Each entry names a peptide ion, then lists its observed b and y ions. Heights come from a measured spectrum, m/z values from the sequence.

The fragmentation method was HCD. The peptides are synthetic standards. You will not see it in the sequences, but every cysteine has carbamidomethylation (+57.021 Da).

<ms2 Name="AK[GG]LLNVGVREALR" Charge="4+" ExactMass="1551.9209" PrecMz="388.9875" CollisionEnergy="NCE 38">
<Mz>175.119 288.203 314.182 322.696 359.240 372.230 400.741 427.266 450.275 488.283 507.296 540.350 563.838 620.380 644.384 654.393 741.449 743.452 800.474</Mz>
<relInt>68 5 26 4 22 10 100 38 46 26 84 5 31 21 6 3 5 2 1</relInt>
<ann>"y1" "y2" "b2" "y5^2+" "y3" "y6^2+" "y7^2+" "b3" "y8^2+" "y4" "y9^2+" "b4" "y10^2+" "y11^2+" "y5" "b5" "y12^2+" "y6" "y7"</ann>
</ms2>

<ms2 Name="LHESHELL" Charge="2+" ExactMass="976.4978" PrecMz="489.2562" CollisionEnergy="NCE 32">
<Mz>132.102 245.186 251.150 302.646 367.167 380.193 423.709 432.714 467.225 511.287 598.320 604.284 727.362 733.326 846.410 864.421</Mz>
<relInt>10 13 33 30 100 8 14 28 7 4 3 20 9 31 3 5</relInt>
<ann>"y1" "y2" "b2" "b5^2+" "b6^2+" "b3" "b7^2+" "y7^2+" "b4" "y4" "y5" "b5" "y6" "b6" "b7" "y7"</ann>
</ms2>

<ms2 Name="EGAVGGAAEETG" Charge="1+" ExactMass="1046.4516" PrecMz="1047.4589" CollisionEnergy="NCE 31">
<Mz>177.087 258.108 306.130 357.177 414.198 542.257 577.246 613.294 691.289 742.337 790.358 871.379</Mz>
<relInt>24 100 14 21 33 90 17 74 33 50 29 36</relInt>
<ann>"y2" "b3" "y3" "b4" "b5" "b7" "y6" "b8" "y8" "b9" "y9" "b10"</ann>
</ms2>

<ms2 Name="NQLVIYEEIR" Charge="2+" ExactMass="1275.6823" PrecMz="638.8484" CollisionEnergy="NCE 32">
<Mz>175.119 243.109 288.203 356.193 417.246 455.261 546.288 709.352 822.436 921.504 1034.588</Mz>
<relInt>10 93 15 57 7 11 11 47 100 95 77</relInt>
<ann>"y1" "b2" "y2" "b3" "y3" "b4" "y4" "y5" "y6" "y7" "y8"</ann>
</ms2>